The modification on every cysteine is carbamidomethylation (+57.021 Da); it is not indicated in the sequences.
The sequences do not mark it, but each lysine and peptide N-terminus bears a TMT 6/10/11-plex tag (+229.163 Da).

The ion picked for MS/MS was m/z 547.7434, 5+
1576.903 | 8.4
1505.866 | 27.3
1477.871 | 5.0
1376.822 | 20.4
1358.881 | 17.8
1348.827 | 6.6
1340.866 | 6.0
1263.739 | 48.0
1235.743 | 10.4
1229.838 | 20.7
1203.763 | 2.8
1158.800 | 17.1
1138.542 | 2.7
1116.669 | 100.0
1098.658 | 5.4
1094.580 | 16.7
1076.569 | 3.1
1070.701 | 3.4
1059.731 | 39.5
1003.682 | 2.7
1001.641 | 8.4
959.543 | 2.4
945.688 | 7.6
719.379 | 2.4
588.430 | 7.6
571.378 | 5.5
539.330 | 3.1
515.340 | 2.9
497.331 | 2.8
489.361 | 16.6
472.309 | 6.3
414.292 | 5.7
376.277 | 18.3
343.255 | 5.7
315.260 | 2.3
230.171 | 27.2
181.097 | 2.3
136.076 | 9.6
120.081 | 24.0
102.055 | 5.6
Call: IATEKDFLEAVNKVIK (near certain)
Calculated monoisotopic mass: 2733.6816 Da
Error: -0.4 ppm
Bond coverage: 14 of 15
Protein match: 26S proteasome regulatory subunit 7 (PSMC2, P35998)
Organism: Homo sapiens
Order not fixed by the main ion series: E4-K5
Ions assigned: 376.28 [y1] | 489.36 [y2] | 588.43 [y3] | 945.69 [y4] | 1059.73 [y5] | 1158.80 [y6] | 1229.84 [y7] | 1358.88 [y8] | 343.26 [b1] | 414.29 [b2] | 515.34 [b3] | 1001.64 [b5] | 1116.67 [b6] | 1263.74 [b7] | 1376.82 [b8] | 1505.87 [b9] | 1576.90 [b10] | 1340.87 [y8-H2O] | 497.33 [b3-H2O] | 1098.66 [b6-H2O] | 315.26 [a1] | 1235.74 [a7] | 1348.83 [a8] | 1477.87 [a9] | 472.31 [internal-NK] | 571.38 [internal-VNK] | 102.06 [imm E] | 120.08 [imm F] | 230.17 [whole tag]

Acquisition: The sample comes from Homo sapiens. The sample: strain: iPSC line with NKX2-1 GFP and SFTPC tdTomato reporters; material: iPSC-derived alveolar epithelial type 2 cells; genotype: doxycycline-inducible KRAS G12D in AAVS1; extract: whole proteome; tmt mix: doxycycline vs vehicle. For digestion, trypsin was used. What were the spectra measured on? Q Exactive HF-X. Note that fragments of known charge are reported as if singly charged.